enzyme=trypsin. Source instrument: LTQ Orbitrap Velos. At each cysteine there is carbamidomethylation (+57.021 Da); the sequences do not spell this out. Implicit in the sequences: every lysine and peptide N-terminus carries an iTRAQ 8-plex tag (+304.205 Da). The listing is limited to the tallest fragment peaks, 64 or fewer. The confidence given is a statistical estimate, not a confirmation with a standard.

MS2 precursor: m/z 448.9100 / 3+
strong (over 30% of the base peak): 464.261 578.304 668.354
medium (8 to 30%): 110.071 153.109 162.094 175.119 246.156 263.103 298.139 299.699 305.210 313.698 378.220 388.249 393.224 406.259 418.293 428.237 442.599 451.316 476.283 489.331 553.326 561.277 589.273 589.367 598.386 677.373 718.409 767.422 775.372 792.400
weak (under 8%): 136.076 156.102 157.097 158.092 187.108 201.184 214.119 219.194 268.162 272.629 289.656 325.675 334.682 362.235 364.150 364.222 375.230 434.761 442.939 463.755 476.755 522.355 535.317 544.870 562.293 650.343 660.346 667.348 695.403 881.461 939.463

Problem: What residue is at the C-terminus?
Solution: R (arginine).

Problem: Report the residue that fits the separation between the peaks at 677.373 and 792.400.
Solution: The step is 115.027; aspartate (D) has residue mass 115.027 and matches it.

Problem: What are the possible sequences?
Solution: TFDVNAFAR (very high, 99%)

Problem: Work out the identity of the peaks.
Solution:
ion	m/z
b3	668.354
y5	578.304
y4	464.261
b1	406.259
y3	393.224
b4	767.422
y7	792.400
y6	677.373
internal FD	263.103
cleaved tag	305.210
y5-NH3	561.277
y1	175.119
y2	246.156
b2	553.326
y7-NH3	775.372
y6-NH3	660.346
y1-NH3	158.092
b5	881.461
internal VN	214.119
y5++	289.656
b3-H2O	650.343
b2-H2O	535.317
y8	939.463

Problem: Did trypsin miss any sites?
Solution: No, none.

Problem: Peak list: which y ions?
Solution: y1, y2, y3, y4, y5, y6, y7 and y8.